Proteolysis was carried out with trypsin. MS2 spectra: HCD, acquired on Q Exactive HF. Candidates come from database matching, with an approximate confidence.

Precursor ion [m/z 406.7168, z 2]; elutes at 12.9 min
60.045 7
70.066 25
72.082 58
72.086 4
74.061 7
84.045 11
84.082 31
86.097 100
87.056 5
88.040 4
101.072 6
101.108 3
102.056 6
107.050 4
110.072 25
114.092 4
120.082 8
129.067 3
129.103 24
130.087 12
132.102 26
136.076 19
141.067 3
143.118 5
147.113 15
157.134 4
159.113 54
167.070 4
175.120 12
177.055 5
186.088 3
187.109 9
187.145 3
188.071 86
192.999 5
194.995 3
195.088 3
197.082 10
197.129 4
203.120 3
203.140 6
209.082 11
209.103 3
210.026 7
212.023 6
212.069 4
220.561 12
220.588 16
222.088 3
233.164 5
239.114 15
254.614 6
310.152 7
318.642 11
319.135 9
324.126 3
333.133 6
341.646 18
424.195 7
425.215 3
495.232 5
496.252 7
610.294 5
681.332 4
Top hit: SVTHANAL, 0.50; else something unlisted, 0.50
Neutral mass: 811.419 Da
Interpreted peaks: a1 = 60.05, immonium V = 72.08, immonium T = 74.06, immonium L/I = 86.10, immonium N = 87.06, immonium H = 110.07, y1-H2O = 114.09, y1 = 132.10, a2 = 159.11, b2 = 187.11, y2 = 203.14, int. THA = 310.15, int. THAN = 424.20, b4 = 425.22, b5 = 496.25, b6 = 610.29, b7 = 681.33